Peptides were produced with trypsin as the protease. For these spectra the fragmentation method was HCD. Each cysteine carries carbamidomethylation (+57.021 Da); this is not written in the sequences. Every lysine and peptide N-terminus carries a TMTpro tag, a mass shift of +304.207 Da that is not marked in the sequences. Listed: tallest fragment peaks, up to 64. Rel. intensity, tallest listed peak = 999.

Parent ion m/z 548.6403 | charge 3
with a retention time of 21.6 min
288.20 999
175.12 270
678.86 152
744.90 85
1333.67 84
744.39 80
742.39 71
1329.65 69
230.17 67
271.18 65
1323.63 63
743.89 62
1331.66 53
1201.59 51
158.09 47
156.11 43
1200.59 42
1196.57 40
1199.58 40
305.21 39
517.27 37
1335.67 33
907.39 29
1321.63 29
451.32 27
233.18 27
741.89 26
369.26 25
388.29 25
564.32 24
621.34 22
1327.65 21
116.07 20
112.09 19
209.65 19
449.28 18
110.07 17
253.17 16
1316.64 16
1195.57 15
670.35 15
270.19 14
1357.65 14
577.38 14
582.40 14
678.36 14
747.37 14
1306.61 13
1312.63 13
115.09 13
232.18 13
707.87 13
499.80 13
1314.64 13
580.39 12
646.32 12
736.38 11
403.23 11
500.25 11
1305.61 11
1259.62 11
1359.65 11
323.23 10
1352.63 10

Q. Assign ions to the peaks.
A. 175.12 = y1, 288.20 = y2, 403.23 = y3, 517.27 = y4, 646.32 = y5, 747.37 = y6, 907.39 = y7, 369.26 = b1^2, 449.28 = b2^2, 499.80 = b3^2, 564.32 = b4^2, 621.34 = b5^2, 678.86 = b6^2, 158.09 = y1-17, 270.19 = y2-18, 271.18 = y2-17, 500.25 = y4-17, 670.35 = b6-17^2, 112.09 = Imm-R-17, 305.21 = whole tag

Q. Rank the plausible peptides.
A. KCTENDIR
Probability: 0.99

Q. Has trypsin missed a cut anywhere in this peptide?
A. 1: after K1.